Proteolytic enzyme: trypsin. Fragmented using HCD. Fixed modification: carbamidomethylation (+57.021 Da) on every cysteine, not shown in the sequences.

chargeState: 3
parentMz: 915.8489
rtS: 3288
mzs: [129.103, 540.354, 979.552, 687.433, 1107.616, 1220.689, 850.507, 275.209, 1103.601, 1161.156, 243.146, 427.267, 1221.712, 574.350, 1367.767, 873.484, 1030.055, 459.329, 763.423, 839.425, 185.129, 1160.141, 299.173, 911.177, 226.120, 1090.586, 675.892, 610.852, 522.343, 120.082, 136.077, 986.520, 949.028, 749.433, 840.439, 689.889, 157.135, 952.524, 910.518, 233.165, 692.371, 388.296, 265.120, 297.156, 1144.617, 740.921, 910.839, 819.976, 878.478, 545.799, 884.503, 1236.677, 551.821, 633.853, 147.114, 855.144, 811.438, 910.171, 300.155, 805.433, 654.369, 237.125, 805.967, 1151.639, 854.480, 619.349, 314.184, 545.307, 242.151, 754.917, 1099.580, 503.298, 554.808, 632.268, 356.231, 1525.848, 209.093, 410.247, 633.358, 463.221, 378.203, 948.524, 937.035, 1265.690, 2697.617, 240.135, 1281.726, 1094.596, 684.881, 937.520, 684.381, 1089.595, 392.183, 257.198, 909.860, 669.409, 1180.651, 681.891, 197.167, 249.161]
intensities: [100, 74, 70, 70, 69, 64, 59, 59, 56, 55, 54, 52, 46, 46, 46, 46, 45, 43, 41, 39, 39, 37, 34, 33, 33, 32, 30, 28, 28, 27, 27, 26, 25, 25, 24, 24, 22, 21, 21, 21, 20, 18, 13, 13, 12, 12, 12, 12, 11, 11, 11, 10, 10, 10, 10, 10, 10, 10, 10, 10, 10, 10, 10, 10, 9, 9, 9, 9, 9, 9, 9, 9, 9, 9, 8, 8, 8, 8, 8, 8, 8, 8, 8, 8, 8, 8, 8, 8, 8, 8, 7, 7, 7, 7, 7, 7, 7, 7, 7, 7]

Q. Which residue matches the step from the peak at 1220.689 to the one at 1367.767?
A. The distance between the peaks is 147.078, which fits the residue mass of phenylalanine (F), 147.068.

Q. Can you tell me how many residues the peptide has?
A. Residue count: 23.

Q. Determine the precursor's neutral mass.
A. It is 2744.525 Da, since (m/z − 1.00728) × 3 gives that value.

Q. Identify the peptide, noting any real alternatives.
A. IANKLFGEKTYLFLQEYLDAIKK
Probability correct: 0.99

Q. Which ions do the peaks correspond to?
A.
* 129.103 = y1-H2O
* 540.354 = b5
* 979.552 = y8
* 687.433 = y6
* 1107.616 = y9
* 1220.689 = y10
* 850.507 = y7
* 275.209 = y2
* 1103.601 = y18^2+
* 243.146 = int(NK)
* 427.267 = b4
* 574.350 = y5
* 1367.767 = y11
* 873.484 = b8
* 1030.055 = b17^2+
* 459.329 = y4
* 763.423 = b13^2+
* 185.129 = b2
* 1160.141 = y19^2+
* 299.173 = b3
* 1090.586 = y9-NH3
* 610.852 = y10^2+
* 522.343 = b5-H2O
* 120.082 = imm(F)
* 136.077 = imm(Y)
* 689.889 = b12^2+
* 157.135 = a2
* 388.296 = y3
* 265.120 = int(TY)
* 740.921 = y12^2+
* 819.976 = b14^2+
* 545.799 = y9-NH3^2+
* 551.821 = b10^2+
* 147.114 = y1
* 910.171 = p-NH3^3+
* 300.155 = int(LDA)
* 237.125 = int(TY-CO)
* 1151.639 = y19-NH3^2+
* 854.480 = y21^3+
* 314.184 = int(ANK)
* 545.307 = y9-H2O^2+
* 242.151 = int(LQ)
* 754.917 = b13-NH3^2+
* 503.298 = int(NKLF)
* 356.231 = int(NKL)
* 1525.848 = b13
* 410.247 = b4-NH3
* 633.358 = b11^2+
* 463.221 = int(YLDA)
* 378.203 = int(TYL)
* 948.524 = b16^2+
* 937.035 = y15^2+
* 1265.690 = b11
* 1094.596 = y18-H2O^2+
* 684.881 = y11^2+ M+1
* 684.381 = y11^2+
* 1089.595 = y9-H2O
* 392.183 = int(YLD)
* 257.198 = y2-H2O
* 909.860 = p-H2O^3+
* 669.409 = b6-H2O